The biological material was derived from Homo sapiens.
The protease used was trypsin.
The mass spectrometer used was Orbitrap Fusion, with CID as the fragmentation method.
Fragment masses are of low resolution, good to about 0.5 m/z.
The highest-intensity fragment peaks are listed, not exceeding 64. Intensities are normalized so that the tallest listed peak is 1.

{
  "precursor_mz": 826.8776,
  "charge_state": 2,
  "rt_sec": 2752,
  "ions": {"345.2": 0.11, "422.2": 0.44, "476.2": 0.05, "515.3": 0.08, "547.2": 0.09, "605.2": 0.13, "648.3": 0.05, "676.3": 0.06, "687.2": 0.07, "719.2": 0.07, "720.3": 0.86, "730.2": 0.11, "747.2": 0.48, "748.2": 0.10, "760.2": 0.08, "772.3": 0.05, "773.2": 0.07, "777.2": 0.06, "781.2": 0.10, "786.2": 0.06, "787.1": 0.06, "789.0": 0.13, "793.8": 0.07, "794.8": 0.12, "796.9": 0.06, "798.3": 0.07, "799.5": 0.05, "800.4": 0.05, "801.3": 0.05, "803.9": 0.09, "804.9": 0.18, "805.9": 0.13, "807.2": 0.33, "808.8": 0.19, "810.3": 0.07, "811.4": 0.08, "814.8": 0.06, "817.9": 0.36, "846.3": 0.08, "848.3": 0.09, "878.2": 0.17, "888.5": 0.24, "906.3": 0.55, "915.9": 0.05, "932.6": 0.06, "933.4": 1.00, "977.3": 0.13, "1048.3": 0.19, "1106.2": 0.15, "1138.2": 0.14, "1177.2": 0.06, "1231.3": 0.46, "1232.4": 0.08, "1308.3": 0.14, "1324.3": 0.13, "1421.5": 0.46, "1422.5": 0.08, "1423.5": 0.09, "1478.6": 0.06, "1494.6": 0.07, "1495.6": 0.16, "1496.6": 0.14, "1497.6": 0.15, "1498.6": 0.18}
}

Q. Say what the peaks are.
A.
mz,ion
345.2,b1
422.2,y3
476.2,b2
605.2,b3
720.3,b4
730.2,y6-NH3
747.2,y6
748.2,y6 13C
807.2,b5
817.9,prec-H2O++
846.3,y7
906.3,b6
933.4,y8
1048.3,y9
1231.3,b9
1232.4,b9 13C
1308.3,y11
1478.6,b11

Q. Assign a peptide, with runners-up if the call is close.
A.
1. [+229.1629]-DMEDSVPLDC[+57.0215]SR, 99%

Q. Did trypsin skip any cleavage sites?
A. Missed sites: 0.

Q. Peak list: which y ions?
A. y3, y6, y7, y8, y9 and y11.

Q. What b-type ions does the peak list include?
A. b1, b2, b3, b4, b5, b6, b9 and b11.